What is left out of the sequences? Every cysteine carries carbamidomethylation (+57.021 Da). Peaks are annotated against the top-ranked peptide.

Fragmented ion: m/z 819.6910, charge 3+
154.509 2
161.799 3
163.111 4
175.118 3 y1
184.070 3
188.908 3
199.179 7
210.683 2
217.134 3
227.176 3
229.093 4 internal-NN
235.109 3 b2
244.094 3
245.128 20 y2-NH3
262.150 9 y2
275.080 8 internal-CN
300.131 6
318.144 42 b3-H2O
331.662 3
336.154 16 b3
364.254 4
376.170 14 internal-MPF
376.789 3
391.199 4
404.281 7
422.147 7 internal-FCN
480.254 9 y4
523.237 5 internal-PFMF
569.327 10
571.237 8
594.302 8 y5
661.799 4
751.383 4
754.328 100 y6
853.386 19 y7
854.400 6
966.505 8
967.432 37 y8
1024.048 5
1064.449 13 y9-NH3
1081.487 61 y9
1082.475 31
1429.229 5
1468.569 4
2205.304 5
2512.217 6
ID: FSTMPFMFCNINNVCNFASR
Posterior probability: 0.99
Modifications: only the fixed ones; Precursor mass error: -0.9 ppm; Intensity explained: 71%; Bond coverage: 10 of 19; Observed mass: 2456.051 Da

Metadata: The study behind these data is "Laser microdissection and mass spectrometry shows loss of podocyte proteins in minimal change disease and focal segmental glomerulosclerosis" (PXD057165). Biological source: Homo sapiens. Conditions of this sample: material: kidney glomeruli (laser-microdissected, FFPE biopsy); clinical group: minimal change disease. The peptides result from digestion with trypsin. Instrument: Q Exactive.